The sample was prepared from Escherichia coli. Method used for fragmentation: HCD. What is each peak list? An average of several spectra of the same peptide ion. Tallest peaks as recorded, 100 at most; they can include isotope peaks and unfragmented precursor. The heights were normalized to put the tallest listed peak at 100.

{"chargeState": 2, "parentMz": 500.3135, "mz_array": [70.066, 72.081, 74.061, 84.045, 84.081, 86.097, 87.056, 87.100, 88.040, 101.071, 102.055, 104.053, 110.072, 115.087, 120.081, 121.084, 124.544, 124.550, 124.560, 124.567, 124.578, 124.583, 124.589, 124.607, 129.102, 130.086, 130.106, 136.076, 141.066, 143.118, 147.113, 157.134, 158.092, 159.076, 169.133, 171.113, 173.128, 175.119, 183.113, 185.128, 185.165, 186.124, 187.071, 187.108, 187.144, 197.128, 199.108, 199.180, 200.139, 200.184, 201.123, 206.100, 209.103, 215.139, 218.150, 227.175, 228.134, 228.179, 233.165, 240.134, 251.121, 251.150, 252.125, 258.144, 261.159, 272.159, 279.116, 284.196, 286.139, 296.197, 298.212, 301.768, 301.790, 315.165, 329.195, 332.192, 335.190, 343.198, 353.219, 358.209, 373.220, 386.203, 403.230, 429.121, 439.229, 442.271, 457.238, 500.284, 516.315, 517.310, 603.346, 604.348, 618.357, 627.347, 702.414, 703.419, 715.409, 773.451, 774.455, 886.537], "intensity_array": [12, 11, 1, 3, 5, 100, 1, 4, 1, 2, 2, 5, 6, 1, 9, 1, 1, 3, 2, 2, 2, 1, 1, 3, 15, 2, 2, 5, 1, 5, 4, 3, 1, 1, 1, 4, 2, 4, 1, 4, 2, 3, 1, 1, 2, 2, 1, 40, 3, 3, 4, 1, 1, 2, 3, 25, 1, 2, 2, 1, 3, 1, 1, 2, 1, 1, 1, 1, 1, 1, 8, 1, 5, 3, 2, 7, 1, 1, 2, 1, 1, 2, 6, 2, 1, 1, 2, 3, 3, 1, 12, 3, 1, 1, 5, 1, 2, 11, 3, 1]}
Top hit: ILAVSLANAK
How sure: 0.99
Runners-up: none
Molecular formula: C45H82N12O13
Identified fragments: 86.10 Imm-L/I, 199.18 a_2, 227.18 b_2, 129.10 y_1-H2O, 603.35 y_6, 773.45 y_8, 72.08 Imm-V, 298.21 b_3, 332.19 y_3, 403.23 y_4, 143.12 int. AV-CO, 702.41 y_7, 84.08 Imm-K-NH3, 147.11 y_1, 87.10 Imm-L/I+i, 171.11 int. AV, 201.12 y_2-NH3, 185.13 int. LA, 774.46 y_8+i, 516.32 y_5, 200.18 a_2+i, 200.14 y_2-H2O, 218.15 y_2, 157.13 int. LA-CO, 315.17 y_3-NH3, 604.35 y_6+i, 386.20 y_4-NH3, 130.09 y_1-NH3, 258.14 int. AVS, 130.11 y_1-H2O+i, 228.18 b_2+i, 517.31 y_5+i, 703.42 y_7+i, 240.13 int. AVS-H2O, 886.54 y_9, 87.06 Imm-N, 272.16 int. SLA, 187.11 int. VS, 284.20 int. LAV, 343.20 y_7-NH3(2+)